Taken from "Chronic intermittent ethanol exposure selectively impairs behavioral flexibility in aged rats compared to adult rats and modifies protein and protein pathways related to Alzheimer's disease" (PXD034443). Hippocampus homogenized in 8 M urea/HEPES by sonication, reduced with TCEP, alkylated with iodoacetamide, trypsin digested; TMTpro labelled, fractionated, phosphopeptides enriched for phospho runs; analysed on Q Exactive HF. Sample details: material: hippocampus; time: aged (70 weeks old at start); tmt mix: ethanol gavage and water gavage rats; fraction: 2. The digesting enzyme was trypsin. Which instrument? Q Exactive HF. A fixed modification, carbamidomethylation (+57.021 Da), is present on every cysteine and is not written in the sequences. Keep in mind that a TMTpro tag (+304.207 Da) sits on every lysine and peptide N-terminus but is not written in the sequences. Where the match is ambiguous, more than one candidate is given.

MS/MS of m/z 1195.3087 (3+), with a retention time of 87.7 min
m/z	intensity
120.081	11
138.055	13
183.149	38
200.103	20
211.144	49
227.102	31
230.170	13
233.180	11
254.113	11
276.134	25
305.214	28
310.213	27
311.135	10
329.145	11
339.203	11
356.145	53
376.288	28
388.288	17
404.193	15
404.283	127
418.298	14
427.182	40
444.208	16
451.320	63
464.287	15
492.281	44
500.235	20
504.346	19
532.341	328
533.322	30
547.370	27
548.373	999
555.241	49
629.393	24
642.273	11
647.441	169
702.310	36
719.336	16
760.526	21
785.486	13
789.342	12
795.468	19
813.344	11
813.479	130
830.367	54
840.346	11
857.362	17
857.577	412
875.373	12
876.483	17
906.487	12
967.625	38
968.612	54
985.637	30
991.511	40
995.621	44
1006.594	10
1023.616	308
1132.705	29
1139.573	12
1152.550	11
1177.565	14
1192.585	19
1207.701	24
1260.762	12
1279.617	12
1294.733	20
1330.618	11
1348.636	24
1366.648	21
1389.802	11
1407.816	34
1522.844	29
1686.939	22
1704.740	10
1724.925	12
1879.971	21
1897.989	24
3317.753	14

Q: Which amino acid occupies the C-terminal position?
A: K = lysine.

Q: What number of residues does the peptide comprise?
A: A total of 28 residues.

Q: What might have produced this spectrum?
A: VQPPSPLPSSIDSNSSPEEAQFQPIVPK (high)

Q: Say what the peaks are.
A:
451.320 → y_1
548.373 → y_2
647.441 → y_3
760.526 → y_4
857.577 → y_5
985.637 → y_6
1132.705 → y_7
1260.762 → y_8
1686.939 → y_12
404.283 → b_1
532.341 → b_2
629.393 → b_3
813.479 → b_5
1023.616 → b_7
1207.701 → b_9
1294.733 → b_10
1407.816 → b_11
1522.844 → b_12
1897.989 → b_16
968.612 → y_6-17
795.468 → b_5-18
1006.594 → b_7-17
1389.802 → b_11-18
1879.971 → b_16-18
376.288 → a_1
504.346 → a_2
785.486 → a_5
995.621 → a_7
183.149 → int. PL-28
200.103 → int. AQ
211.144 → int. PL
227.102 → int. PE
276.134 → int. QF
310.213 → int. PIV
311.135 → int. EAQ-18
329.145 → int. EAQ
339.203 → int. QPI
356.145 → int. PEE
404.193 → int. QFQ
427.182 → int. PEEA
492.281 → int. PPSPL
500.235 → int. PSSID
555.241 → int. PEEAQ
702.310 → int. PEEAQF
120.081 → imm F
305.214 → cleaved tag

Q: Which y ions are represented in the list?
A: y1, y2, y3, y4, y5, y6, y7, y8 and y12.